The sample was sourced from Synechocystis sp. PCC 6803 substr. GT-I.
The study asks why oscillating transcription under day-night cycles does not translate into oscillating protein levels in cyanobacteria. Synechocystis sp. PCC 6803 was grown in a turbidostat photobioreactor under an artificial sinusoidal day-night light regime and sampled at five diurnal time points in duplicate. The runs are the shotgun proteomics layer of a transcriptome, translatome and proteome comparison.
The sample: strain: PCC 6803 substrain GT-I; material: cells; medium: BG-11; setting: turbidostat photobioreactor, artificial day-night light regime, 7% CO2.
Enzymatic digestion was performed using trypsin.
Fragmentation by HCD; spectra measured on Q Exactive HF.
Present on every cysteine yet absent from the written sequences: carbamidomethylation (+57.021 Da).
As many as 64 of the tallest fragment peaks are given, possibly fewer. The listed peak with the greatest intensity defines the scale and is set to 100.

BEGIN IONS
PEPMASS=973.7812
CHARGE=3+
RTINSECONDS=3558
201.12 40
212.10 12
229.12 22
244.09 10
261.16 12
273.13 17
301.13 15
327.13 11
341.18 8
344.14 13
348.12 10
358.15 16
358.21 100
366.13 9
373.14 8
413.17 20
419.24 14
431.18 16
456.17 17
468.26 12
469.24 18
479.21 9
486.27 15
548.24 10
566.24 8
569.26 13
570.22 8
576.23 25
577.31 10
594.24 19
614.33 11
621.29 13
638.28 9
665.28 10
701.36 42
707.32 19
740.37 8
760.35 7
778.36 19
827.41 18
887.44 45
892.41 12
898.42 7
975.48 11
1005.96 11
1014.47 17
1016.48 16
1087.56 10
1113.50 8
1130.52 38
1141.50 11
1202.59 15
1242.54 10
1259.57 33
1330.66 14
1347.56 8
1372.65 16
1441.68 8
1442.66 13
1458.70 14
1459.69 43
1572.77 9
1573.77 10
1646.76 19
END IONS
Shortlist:
  DIDSYLANPDNELSLENEWSQQPNK (secure, 99%)
Chemical formula: C125H187N33O48 | Calculated monoisotopic mass: 2918.3206 Da | Mass error: +0.4 ppm | Explained intensity: 76% | Cleavages seen: 19 of 24 | Protein's organism: Synechocystis sp. | Neutral mass: 2918.322 Da | Order not fixed by the main ion series: D1-I2, P9-E12, N24-K25
Peak identities: a2 at 201.12 | internal-NP at 212.10 | b2 at 229.12 | internal-NE at 244.09 | y2 at 261.16 | internal-NPD at 327.13 | y3-NH3 at 341.18 | b3 at 344.14 | internal-DSY-H2O at 348.12 | y3 at 358.21 | internal-DSY at 366.13 | internal-ENE at 373.14 | b4-H2O at 413.17 | b4 at 431.18 | internal-PDNE at 456.17 | y4-H2O at 468.26 | y4-NH3 at 469.24 | internal-IDSY at 479.21 | y4 at 486.27 | a5 at 566.24 | internal-PDNEL at 569.26 | b5-H2O at 576.23 | b5 at 594.24 | y5 at 614.33 | y6 at 701.36 | b6 at 707.32 | b7-H2O at 760.35 | b7 at 778.36 | y7 at 887.44 | b8 at 892.41 | y17-NH3(2+) at 1005.96 | y17(2+) at 1014.47 | y8 at 1016.48 | y9-NH3 at 1113.50 | y9 at 1130.52 | y10-NH3 at 1242.54 | y10 at 1259.57 | b12 at 1347.56 | y11 at 1372.65 | y12-H2O at 1441.68 | y12 at 1459.69 | y13 at 1572.77 | y13 isotope at 1573.77
Likely also present: NWGMQQDLFSYSAPFR (2+), giving b2 at 301.13 | b3 at 358.15 | y3 at 419.24 | y5 at 577.31 | y6 at 740.37 | y7 at 827.41 | y9 at 1087.56 | y10 at 1202.59 | y12 at 1458.70 | y14 at 1646.76